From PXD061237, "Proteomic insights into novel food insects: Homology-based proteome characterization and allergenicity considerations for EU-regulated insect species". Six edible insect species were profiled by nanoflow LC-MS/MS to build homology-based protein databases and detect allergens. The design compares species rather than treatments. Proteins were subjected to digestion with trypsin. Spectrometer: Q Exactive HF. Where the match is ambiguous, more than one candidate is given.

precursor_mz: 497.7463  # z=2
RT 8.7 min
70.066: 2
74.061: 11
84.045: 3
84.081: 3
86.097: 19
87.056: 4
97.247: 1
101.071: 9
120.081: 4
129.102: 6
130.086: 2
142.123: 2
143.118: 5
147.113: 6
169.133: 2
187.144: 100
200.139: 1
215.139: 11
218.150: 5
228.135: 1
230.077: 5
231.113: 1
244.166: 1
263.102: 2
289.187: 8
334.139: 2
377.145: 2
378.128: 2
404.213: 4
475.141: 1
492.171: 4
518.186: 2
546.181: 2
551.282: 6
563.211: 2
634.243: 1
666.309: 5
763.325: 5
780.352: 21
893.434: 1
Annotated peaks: y1 +K 147.11, y2 +A 218.15, y3 +A 289.19, y4 +D 404.21, y5 +F 551.28, y6 +D 666.31, y7 +N 780.35, y8 +L 893.43, b2 +TL 215.14, y1-H2O 129.10, y1-NH3 130.09, y2-H2O 200.14, y7-NH3 763.33, a1 74.06, a2 187.14, LN internal 228.14, ND internal 230.08, DF internal 263.10, FDA internal 334.14, NDF internal 377.15, DFD internal 378.13, NDFD internal 492.17, K-NH3 immonium 84.08, L/I immonium 86.10, N immonium 87.06, F immonium 120.08
ID: TLNDFDAAK
Probability: 99%
PTMs: none; Molecular formula: C43H67N11O16; Calculated mass: 993.4767 Da; Mass error: +1.3 ppm; Backbone bonds with an ion: 8 of 8; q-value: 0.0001